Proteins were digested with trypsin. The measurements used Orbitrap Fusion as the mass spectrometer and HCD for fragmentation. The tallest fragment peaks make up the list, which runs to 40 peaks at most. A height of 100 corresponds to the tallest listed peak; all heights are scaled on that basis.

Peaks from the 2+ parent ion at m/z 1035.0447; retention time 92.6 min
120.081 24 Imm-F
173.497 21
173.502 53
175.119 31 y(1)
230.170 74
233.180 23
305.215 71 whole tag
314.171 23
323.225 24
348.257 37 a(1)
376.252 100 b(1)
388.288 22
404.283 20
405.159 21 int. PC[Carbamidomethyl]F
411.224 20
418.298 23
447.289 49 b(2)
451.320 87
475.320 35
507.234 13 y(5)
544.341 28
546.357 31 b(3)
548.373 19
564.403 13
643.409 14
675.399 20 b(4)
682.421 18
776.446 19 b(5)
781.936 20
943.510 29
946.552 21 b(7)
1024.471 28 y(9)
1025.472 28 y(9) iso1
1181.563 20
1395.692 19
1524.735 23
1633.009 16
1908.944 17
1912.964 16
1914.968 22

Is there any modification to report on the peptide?
Yes. Modification list: a TMTpro tag on the N-terminus and carbamidomethylation on C10.

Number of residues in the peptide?
17 amino acid residues.

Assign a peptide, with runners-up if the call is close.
{"[TMTpro]-AAVETLGVPC[Carbamidomethyl]FLGGMSR": 0.99}